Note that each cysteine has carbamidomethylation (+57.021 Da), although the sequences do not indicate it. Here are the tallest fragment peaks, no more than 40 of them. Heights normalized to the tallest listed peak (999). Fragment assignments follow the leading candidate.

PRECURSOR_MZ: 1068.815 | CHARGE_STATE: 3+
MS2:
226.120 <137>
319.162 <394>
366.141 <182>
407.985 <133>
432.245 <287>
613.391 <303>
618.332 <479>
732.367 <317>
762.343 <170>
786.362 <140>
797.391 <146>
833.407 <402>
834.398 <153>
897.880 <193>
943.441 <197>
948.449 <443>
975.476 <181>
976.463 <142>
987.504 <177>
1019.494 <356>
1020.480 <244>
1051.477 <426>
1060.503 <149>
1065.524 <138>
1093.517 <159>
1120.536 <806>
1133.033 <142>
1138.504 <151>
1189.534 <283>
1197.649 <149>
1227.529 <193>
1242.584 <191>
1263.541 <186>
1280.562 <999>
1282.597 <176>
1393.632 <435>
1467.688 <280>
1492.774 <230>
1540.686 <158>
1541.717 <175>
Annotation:
1280.562 y11
1120.536 y10
618.332 y5
948.449 y8
1393.632 y12
833.407 y7
319.162 y3
1019.494 y9
732.367 y6
432.245 y4
943.441 y16-NH3 2+
1227.529 b13-H2O
1263.541 y11-NH3
762.343 b8
1540.686 y13
226.120 internal AGP
Sequence: GTLSM(+15.99)ANAGPNTNGSQFFICTADTNWLDGK
P(correct): 90%
Theoretical neutral mass: 3203.4288 Da
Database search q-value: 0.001
From protein: Peptidyl-prolyl cis-trans isomerase (ppiab, Q6PC53)
Protein positions: 96-125
Species: Danio rerio

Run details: This one is from Danio rerio. Sample conditions: material: regenerating mandible tissue. The protein sample was treated with trypsin for digestion. Instrument for these spectra: Q Exactive HF. The peak lists were processed by MaxQuant, which moves fragments of known charge to their 1+ m/z.